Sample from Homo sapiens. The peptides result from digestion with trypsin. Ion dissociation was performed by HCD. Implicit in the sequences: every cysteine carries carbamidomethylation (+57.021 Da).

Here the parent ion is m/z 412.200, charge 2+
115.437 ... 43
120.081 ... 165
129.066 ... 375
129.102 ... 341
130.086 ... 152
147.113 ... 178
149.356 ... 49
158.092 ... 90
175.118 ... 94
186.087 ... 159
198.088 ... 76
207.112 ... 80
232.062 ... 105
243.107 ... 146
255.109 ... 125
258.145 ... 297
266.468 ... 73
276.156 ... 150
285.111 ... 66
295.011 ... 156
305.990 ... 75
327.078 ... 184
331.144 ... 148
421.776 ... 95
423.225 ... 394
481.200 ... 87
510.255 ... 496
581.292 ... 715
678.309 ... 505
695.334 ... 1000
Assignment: GANASFEK
Estimated confidence: 99%
Close rivals: none
Modifications: none
Molecular formula: C35H54N10O13
Theoretical neutral mass: 822.3872 Da
Explained intensity: 78%
Cleavages seen: 6 of 7
From protein: Ankyrin repeat, SAM and basic leucine zipper domain-containing protein 1 (ASZ1, Q8WWH4)
Residues: 102-109
Observed mass: 822.385 Da
Explained peaks: 695.334 = y6, 581.292 = y5, 678.309 = y6-NH3, 510.255 = y4, 423.225 = y3, 129.066 = b2, 129.102 = y1-H2O, 258.145 = y2-H2O, 147.113 = y1, 120.081 = immonium F, 186.087 = internal-AN, 130.086 = y1-NH3, 276.156 = y2, 243.107 = b3, 158.092 = internal-AN-CO